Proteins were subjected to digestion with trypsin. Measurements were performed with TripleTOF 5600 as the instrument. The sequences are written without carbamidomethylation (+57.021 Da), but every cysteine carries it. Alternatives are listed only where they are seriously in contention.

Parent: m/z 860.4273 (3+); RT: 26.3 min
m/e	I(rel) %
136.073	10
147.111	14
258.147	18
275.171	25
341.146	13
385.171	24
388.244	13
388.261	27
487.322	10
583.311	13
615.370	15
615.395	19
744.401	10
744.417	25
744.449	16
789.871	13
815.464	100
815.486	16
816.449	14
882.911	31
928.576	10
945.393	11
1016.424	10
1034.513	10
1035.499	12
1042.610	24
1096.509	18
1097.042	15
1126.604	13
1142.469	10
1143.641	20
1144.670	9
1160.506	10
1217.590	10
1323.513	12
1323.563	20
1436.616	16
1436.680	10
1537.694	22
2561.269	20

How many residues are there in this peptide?
Number of residues: 24.

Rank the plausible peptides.
GEPTPQDGYAGSYITNIAEQVLQK - firm, 99%

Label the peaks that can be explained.
136.073 [immonium Y], 147.111 [y1], 258.147 [y2-NH3], 275.171 [y2], 341.146 [internal-PQD], 385.171 [b4], 388.261 [y3], 487.322 [y4], 744.417 [y6], 815.464 [y7], 945.393 [b9], 1016.424 [b10], 1126.604 [y10-NH3], 1142.469 [b12-H2O], 1143.641 [y10], 1160.506 [b12], 1323.563 [b13], 1436.616 [b14], 1537.694 [b15]